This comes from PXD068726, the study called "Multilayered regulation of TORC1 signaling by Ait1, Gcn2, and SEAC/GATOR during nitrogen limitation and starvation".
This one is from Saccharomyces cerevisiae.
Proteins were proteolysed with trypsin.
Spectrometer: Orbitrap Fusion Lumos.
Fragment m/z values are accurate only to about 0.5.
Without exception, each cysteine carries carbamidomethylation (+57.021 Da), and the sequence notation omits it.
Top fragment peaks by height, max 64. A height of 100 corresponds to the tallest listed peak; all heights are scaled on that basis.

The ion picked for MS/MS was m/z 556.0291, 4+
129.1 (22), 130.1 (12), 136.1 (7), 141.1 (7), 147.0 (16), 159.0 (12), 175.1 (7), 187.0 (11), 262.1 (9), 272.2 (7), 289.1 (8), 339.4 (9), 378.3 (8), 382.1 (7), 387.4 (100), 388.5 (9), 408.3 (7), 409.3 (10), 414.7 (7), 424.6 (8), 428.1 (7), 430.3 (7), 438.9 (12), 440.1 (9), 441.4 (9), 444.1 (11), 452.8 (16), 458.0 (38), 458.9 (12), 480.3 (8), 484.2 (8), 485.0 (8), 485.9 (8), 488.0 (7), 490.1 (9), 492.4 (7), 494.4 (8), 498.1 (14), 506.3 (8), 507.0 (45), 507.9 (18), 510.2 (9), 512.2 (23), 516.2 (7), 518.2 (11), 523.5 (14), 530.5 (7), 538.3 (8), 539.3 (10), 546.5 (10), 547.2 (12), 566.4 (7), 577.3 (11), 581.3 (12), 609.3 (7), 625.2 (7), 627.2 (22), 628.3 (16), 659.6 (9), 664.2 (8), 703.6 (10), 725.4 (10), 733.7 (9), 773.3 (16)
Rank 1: GEEHKPLLDASGVDPREEDK
Certainty: high
Share of listed intensity explained: 13% | Cleavages seen: 7 of 19 | Source protein: Cell division control protein 48 (CDC48, P25694) | Precursor neutral mass: 2220.087 Da
What each peak is: y(1) 147.0, a(2) 159.0, b(2) 187.0, y(2) 262.1, b(8)²⁺ 452.8, y(8)²⁺ 494.4, y(10)²⁺ 566.4, b(5) 581.3, y(12)²⁺ 659.6